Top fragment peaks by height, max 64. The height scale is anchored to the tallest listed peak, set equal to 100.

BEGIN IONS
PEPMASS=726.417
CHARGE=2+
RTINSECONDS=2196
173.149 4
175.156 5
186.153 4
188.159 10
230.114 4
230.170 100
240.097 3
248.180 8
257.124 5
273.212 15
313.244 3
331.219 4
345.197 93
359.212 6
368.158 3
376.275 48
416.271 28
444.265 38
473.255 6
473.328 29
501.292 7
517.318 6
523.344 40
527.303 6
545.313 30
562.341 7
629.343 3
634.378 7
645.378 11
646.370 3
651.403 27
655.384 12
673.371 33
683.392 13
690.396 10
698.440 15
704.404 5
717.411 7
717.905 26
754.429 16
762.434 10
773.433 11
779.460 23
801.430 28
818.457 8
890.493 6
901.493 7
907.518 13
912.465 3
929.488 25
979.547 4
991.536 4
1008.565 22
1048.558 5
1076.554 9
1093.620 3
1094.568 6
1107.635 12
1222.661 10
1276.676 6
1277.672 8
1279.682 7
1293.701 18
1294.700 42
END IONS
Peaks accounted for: y1 +K[TMT6plex] at 376.28, y2 +F at 523.34, y3 +Q at 651.40, y4 +Q at 779.46, y5 +Q at 907.52, y6 +T at 1008.57, y7 +V at 1107.64, b1 +[TMT6plex]-D at 345.20, b2 +V at 444.27, b3 +T at 545.31, b4 +Q at 673.37, b5 +Q at 801.43, b6 +Q at 929.49, b7 +F at 1076.55, y3-NH3 at 634.38, y4-NH3 at 762.43, y5-NH3 at 890.49, y6-NH3 at 991.54, b3-H2O at 527.30, b6-NH3 at 912.47, a2 at 416.27, a3 at 517.32, a4 at 645.38, a5 at 773.43, a6 at 901.49, a7 at 1048.56, precursor-H2O++ at 717.41, precursor-NH3++ at 717.91, internal-TQ at 230.11, internal-QQ at 257.12, intact tag at 230.17
Candidates, best first:
  [TMT6plex]-DVTQQQFK[TMT6plex]	99%
Mods: a TMT 6/10/11-plex tag on the N-terminus and a TMT 6/10/11-plex tag on K8 | Matched intensity: 69% | Protein's organism: Mus musculus | Order not shown by the fragments: none

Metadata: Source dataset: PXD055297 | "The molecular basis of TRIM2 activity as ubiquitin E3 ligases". Organisms in this study: Homo sapiens and Mus musculus. Recorded for this sample: method: TMT isobaric labelling, high pH reversed-phase fractionation, nanoLC-MS/MS DDA; fraction: fraction 11. Proteolysis: trypsin. Fragmentation | HCD.